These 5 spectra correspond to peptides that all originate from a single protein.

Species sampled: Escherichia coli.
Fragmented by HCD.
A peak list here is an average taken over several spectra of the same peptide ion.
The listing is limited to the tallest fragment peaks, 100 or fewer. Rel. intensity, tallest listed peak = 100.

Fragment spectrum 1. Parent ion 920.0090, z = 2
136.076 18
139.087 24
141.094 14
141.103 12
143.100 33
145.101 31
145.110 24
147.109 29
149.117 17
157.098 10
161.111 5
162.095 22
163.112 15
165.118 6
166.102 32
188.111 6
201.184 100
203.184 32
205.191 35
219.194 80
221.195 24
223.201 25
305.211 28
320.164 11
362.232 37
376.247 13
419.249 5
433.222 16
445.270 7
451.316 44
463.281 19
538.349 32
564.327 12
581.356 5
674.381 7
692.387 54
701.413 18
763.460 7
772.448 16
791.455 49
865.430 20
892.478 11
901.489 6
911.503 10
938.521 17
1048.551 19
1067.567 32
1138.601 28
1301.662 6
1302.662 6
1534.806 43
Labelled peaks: y1 (451.32), y2 (538.35), y3 (701.41), y4 (772.45), y5 (901.49), y6 (1048.55), b1 (362.23), b2 (463.28), b3 (564.33), b4 (692.39), b5 (791.46), b6 (938.52), b7 (1067.57), b8 (1138.60), b9 (1301.66), b2-H2O (445.27), b4-H2O (674.38), a5 (763.46), Y immonium (136.08), intact tag (305.21), b9 13C (1302.66)
Candidate sequences:
1. [+304.2054]-GTTQVFEAYSK[+304.2054] [almost certain, 99%]

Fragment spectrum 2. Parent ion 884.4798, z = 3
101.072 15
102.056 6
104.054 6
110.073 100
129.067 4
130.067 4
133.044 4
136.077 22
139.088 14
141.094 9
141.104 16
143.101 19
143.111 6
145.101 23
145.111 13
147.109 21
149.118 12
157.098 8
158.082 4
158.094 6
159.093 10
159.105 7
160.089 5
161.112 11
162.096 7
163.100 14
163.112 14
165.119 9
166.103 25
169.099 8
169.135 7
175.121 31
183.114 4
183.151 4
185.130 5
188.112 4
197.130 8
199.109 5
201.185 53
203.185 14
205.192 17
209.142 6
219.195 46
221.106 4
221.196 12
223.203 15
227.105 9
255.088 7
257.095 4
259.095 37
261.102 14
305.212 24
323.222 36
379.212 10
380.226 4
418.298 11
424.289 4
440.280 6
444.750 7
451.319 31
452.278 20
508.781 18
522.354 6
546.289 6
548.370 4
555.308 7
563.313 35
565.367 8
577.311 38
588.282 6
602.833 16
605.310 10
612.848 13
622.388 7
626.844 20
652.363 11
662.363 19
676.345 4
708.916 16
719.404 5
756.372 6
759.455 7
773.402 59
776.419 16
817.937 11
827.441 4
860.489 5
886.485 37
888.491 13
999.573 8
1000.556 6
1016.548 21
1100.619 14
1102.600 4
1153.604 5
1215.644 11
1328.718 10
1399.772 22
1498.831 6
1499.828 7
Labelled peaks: y1 (175.12), y3 (379.21), y5 (605.31), y6 (676.35), y7 (773.40), y8 (886.49), y9 (999.57), y10 (1100.62), y11 (1215.64), y12 (1328.72), y13 (1399.77), y14 (1498.83), b1 (452.28), b2 (565.37), b3 (622.39), b4 (759.46), b4^2 (380.23), b5 (888.49), b5^2 (444.75), b6 (1016.55), b6^2 (508.78), b7 (1153.60), b7^2 (577.31), b8^2 (626.84), b9^2 (662.36), b11^2 (776.42), y1-NH3 (158.09), y5-NH3 (588.28), y7-NH3 (756.37), b12-H2O^2 (817.94), a1 (424.29), a5 (860.49), Q immonium (101.07), E immonium (102.06), H immonium (110.07), intact tag (305.21), y14 13C (1499.83)
Candidate sequences:
1. [+304.2054]-FIGHEQHVALDTLLPAPEFGR [almost certain, 99%]

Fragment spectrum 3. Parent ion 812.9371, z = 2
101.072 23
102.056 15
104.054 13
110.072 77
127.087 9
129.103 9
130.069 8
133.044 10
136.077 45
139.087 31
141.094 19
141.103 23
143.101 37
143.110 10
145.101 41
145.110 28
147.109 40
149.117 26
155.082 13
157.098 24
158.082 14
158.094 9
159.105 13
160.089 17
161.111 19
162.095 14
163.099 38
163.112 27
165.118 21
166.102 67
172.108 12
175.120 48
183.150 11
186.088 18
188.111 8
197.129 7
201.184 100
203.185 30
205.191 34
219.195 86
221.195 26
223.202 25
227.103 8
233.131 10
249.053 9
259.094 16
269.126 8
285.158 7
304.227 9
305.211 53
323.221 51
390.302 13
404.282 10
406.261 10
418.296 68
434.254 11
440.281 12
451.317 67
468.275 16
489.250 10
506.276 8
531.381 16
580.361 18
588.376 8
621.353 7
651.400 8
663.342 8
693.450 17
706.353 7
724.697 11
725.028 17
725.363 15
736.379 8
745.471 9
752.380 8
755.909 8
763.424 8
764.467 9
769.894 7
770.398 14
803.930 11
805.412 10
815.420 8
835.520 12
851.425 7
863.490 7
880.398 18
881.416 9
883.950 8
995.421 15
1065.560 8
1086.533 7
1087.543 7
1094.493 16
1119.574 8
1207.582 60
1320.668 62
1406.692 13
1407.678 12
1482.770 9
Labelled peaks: y1 (175.12), y4 (506.28), y7 (880.40), y8 (995.42), y9 (1094.49), y10 (1207.58), b1 (418.30), b2 (531.38), b4 (745.47), y1-NH3 (158.09), y4-NH3 (489.25), a1 (390.30), precursor-H2O^2 (803.93), E immonium (102.06), M immonium (104.05), Y immonium (136.08), intact tag (305.21), y7 13C (881.42)
Candidate sequences:
1. [+304.2054]-ILVDENMPYAR [almost certain, 99%]

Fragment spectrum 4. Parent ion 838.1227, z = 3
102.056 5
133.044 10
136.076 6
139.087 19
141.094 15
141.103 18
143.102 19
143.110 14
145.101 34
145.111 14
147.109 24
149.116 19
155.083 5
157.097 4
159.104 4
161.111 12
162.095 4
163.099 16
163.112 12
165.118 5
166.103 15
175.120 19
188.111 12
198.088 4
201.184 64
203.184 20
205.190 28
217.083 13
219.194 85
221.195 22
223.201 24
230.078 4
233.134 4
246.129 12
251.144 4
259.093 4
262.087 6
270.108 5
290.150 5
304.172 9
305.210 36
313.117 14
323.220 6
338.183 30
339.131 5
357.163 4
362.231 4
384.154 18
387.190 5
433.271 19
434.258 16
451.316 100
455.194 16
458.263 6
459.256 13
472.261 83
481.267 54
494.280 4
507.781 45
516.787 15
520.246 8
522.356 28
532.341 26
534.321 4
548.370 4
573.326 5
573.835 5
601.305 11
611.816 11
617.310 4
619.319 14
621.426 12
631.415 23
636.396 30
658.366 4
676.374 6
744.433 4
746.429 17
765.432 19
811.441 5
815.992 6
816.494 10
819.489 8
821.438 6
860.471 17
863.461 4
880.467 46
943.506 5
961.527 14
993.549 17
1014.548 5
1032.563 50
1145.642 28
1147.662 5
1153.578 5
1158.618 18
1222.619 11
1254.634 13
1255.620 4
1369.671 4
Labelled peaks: y1 (451.32), y3 (636.40), y4 (765.43), y5 (880.47), y6 (993.55), y7 (1153.58), y8 (1254.63), b1 (362.23), b2 (433.27), b3 (532.34), b4 (631.42), b5 (746.43), b6 (860.47), b7 (961.53), b8 (1032.56), b9 (1145.64), b7-H2O (943.51), b8-H2O (1014.55), E immonium (102.06), C(cam) immonium (133.04), intact tag (305.21), y8 13C (1255.62)
Candidate sequences:
1. [+304.2054]-GAVVDNTALLTC[+57.0215]LN[+0.9840]EGQK[+304.2054] [almost certain, 99%]

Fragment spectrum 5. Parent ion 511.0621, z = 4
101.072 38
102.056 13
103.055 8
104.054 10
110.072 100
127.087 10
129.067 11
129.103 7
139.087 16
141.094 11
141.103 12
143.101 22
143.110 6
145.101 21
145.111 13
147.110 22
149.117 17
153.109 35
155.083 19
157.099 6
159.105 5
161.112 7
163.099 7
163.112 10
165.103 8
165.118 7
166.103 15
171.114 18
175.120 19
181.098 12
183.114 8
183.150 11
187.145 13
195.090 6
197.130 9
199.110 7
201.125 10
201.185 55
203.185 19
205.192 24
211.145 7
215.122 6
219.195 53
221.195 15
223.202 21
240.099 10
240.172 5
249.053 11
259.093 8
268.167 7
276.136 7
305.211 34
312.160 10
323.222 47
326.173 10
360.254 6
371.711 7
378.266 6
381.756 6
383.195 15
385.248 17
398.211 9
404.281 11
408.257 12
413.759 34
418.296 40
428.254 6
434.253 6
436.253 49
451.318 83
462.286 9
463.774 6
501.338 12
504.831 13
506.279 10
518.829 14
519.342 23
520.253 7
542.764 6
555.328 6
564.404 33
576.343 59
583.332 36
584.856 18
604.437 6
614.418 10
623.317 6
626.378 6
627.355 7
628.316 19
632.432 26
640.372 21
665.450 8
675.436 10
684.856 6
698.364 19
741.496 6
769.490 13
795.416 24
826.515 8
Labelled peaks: y1 (451.32), y2 (564.40), y3 (665.45), y4^2 (381.76), b1 (418.30), b2 (519.34), b3 (632.43), b4 (769.49), b4^2 (385.25), b5 (826.52), b5^2 (413.76), b6^2 (462.29), b7^2 (518.83), b8^2 (576.34), b9^2 (640.37), b2-H2O (501.34), b3-H2O (614.42), a3 (604.44), a4 (741.50), internal GPL (268.17), internal PLD (326.17), internal GPLD (383.20), Q immonium (101.07), H immonium (110.07), intact tag (305.21)
Candidate sequences:
1. [+304.2054]-ITLHGPLDQPTLK[+304.2054] [almost certain, 99%]

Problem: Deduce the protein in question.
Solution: Erythronate-4-phosphate dehydrogenase (pdxB, P05459).

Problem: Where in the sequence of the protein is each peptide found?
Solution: ILVDENMPYAR (3-13), GAVVDNTALLTCLNEGQK (209-226), GTTQVFEAYSK (266-276), FIGHEQHVALDTLLPAPEFGR (277-297), ITLHGPLDQPTLK (298-310).

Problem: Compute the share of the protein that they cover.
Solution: 20% of the sequence (74 out of 378 residues).